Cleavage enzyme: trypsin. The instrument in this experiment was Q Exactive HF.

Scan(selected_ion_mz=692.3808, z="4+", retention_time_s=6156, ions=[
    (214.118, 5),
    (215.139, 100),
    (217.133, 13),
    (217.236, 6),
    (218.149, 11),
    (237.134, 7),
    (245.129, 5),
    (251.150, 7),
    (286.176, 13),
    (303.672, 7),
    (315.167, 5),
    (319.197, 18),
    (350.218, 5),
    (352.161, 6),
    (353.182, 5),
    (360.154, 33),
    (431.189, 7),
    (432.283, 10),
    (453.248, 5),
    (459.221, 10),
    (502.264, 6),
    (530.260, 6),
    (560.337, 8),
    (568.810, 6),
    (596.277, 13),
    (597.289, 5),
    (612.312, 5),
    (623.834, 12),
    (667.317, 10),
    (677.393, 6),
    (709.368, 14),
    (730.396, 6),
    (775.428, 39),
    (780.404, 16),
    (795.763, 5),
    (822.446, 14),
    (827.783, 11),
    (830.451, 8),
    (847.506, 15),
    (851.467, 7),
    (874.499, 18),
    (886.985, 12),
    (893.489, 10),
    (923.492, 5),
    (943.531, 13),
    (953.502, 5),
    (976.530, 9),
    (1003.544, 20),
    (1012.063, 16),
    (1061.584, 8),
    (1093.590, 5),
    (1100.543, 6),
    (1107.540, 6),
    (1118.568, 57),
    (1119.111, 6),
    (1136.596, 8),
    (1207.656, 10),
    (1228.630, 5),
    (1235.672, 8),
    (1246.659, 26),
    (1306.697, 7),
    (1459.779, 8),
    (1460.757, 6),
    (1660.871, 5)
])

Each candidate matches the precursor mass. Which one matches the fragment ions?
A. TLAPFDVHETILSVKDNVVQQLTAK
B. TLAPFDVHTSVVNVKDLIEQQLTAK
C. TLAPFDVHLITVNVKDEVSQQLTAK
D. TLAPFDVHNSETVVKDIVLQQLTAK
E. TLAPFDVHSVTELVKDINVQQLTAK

Final answer: C, TLAPFDVHLITVNVKDEVSQQLTAK. The number of matched b and y ions is 12 for A, 12 for B, 22 for C, 12 for D and 12 for E.

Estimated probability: 0.99
Fragment matches:
* 214.12 = internal VN
* 215.14 = b2
* 217.13 = internal PF-CO
* 218.15 = y2
* 237.13 = internal VH
* 245.13 = internal PF
* 251.15 = internal HL
* 286.18 = b3
* 315.17 = internal TVN
* 319.20 = y3
* 350.22 = internal VHL
* 352.16 = internal DVH
* 360.15 = internal PFD
* 431.19 = internal APFD
* 432.28 = y4
* 459.22 = internal PFDV
* 560.34 = y5
* 623.83 = y11++
* 709.37 = internal PFDVHL
* 730.40 = y13++
* 775.43 = y7
* 827.78 = y22+++
* 830.45 = y15++
* 851.47 = y23+++
* 874.50 = y8
* 886.99 = y16++
* 943.53 = y17++
* 976.53 = b9-H2O
* 1003.54 = y9
* 1012.06 = y18++
* 1061.58 = y19++
* 1100.54 = y10-H2O
* 1118.57 = y10
* 1119.11 = y20++
* 1246.66 = y11
* 1459.78 = y13